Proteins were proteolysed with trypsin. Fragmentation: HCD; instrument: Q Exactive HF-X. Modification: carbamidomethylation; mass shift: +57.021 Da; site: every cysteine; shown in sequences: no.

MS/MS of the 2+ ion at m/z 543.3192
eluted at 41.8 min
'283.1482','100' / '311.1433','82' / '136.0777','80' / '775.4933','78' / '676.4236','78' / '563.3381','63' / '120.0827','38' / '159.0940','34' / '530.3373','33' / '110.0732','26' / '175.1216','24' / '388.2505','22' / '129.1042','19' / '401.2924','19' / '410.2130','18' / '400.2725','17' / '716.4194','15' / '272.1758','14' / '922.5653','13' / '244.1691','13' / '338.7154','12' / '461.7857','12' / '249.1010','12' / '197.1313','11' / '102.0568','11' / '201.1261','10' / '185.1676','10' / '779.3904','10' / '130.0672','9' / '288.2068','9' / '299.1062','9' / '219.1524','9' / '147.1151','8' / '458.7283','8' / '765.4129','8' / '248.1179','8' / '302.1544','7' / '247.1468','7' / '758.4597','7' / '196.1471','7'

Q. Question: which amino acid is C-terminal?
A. That is arginine (R).

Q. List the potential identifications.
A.
- YFVLYKPR | confident

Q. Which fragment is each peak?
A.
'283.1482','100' a2 / '311.1433','82' b2 / '136.0777','80' Y immonium / '775.4933','78' y6 / '676.4236','78' y5 / '563.3381','63' y4 / '120.0827','38' F immonium / '159.0940','34' ? / '530.3373','33' ? / '110.0732','26' ? / '175.1216','24' y1 / '388.2505','22' y6++ / '129.1042','19' ? / '401.2924','19' ? / '410.2130','18' b3 / '400.2725','17' y3 / '716.4194','15' ? / '272.1758','14' y2 / '922.5653','13' y7 / '244.1691','13' ? / '338.7154','12' y5++ / '461.7857','12' y7++ / '249.1010','12' ? / '197.1313','11' ? / '102.0568','11' ? / '201.1261','10' ? / '185.1676','10' ? / '779.3904','10' ? / '130.0672','9' ? / '288.2068','9' ? / '299.1062','9' ? / '219.1524','9' FV-CO internal / '147.1151','8' ? / '458.7283','8' ? / '765.4129','8' ? / '248.1179','8' ? / '302.1544','7' ? / '247.1468','7' FV internal / '758.4597','7' y6-NH3 / '196.1471','7' ?

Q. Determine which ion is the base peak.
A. The annotation at m/z 283.1482 is a2, which stands for the first 2 residues (YF), charge 1+, minus CO.

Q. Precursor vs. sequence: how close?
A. Computed m/z 543.3108, giving +15.5 ppm error.